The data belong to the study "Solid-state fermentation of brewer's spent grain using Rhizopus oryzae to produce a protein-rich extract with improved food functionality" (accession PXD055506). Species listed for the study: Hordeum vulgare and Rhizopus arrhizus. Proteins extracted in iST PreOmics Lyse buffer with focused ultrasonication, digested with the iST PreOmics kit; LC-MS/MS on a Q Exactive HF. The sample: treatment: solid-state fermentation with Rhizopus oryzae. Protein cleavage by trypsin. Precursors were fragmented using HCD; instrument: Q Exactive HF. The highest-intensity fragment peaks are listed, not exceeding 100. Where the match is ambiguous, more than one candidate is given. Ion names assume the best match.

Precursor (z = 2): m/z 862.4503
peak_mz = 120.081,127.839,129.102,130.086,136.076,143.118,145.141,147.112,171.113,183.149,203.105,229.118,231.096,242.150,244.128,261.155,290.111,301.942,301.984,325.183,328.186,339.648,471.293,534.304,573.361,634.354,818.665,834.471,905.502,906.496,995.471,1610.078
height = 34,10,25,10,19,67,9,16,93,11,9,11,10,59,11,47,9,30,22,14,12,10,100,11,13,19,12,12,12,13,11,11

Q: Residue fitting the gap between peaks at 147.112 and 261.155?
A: The gap equals 114.043 and corresponds to asparagine (N), which has a residue mass of 114.043.

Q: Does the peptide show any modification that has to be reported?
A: No reportable modification.

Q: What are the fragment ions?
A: [(147.112, "y1+ +K"), (261.155, "y2+ +N"), (471.293, "y4+ +PI"), (634.354, "y5+ +Y"), (834.471, "y7+ +SL"), (905.502, "y8+ +A"), (171.113, "b2+ +AV"), (242.150, "b3+ +A"), (129.102, "y1-H2O+"), (130.086, "y1-NH3+"), (244.128, "y2-NH3+"), (143.118, "a2+"), (229.118, "internal-VE"), (120.081, "Imm-F"), (136.076, "Imm-Y")]

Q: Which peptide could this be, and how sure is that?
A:
  AVAVEDSFASLYPINK (0.99)

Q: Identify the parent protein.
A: Glucoamylase 1 (P07683, Rhizopus oryzae), residues 441 to 456 (shared; other genes: 5).

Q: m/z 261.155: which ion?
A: At m/z 261.155: y2+, corresponding to the last 2 residues (NK), charge 1+.